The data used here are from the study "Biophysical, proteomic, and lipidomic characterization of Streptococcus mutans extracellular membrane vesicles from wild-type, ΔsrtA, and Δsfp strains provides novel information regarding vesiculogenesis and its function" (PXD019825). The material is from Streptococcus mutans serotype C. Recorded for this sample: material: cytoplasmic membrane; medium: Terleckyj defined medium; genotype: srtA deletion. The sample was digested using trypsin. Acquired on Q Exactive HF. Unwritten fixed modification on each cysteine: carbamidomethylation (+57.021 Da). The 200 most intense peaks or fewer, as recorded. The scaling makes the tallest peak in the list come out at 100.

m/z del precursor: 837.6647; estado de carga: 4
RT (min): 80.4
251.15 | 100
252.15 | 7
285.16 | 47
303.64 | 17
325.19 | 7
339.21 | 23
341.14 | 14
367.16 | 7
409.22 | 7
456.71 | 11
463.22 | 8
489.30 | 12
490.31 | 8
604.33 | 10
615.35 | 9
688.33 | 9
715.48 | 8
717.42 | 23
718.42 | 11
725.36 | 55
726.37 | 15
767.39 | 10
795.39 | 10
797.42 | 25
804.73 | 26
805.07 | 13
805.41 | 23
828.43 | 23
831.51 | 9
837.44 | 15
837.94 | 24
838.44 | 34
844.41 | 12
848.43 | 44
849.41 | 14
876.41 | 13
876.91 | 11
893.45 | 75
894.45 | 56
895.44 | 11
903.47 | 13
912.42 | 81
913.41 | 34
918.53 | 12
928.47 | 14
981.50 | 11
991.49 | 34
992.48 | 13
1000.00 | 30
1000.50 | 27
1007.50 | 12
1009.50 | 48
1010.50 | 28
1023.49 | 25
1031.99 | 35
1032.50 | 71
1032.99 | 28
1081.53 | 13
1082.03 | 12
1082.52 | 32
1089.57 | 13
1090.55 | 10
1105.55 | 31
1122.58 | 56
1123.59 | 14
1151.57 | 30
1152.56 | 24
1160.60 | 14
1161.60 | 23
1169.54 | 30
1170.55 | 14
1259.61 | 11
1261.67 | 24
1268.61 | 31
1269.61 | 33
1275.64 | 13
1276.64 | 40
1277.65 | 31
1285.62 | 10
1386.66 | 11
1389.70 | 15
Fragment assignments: 912.42 is y7 | 1122.58 is b10 | 1009.50 is b9 | 1031.99 is y19++ | 991.49 is b9-H2O | 1269.61 is y11 13C | 1082.52 is y9 | 1268.61 is y11 | 1105.55 is b10-NH3 | 1000.00 is y19-CH4SO++ | 1169.54 is y10 | 1010.50 is b9 13C | 1000.50 is y19-CH4SO++ 13C | 1023.49 is y19-NH3++ | 828.43 is b8-H2O | 1123.59 is b10 13C | 1170.55 is y10 13C | 992.48 is b9-NH3 | 876.41 is y16++ | 1081.53 is b20-NH3++ | 1082.03 is b20-NH3++ 13C | 876.91 is y16++ 13C | 456.71 is y7++ | 981.50 is a9 | 1285.62 is b11 | 688.33 is y19+++ | 615.35 is b5
Candidates:
1. LPIQYGSSYLYPTISMGAHVSAVPNHQM[Oxidation]NR [fairly high, 90%]
Modifications: oxidation on M28
Chemical formula: C148H227N41O44S2
Matched intensity: 36%
Backbone bonds with an ion: 9 of 29
Protein match: Alpha-galactosidase (aga, P27756)
Position in protein: 549-578
Neutral mass: 3346.630 Da
Order not shown by the fragments: L1-Y5, G6-Y9, P12-I14, S15-H19, A22-V23, P24-R30
Looks chimeric with: GINLDENSIIDTQIK, 2+, precursor 836.94. Ions: 285.16 is b3 | 489.30 is y4 | 604.33 is y5 | 717.42 is y6 | 1275.64 is y11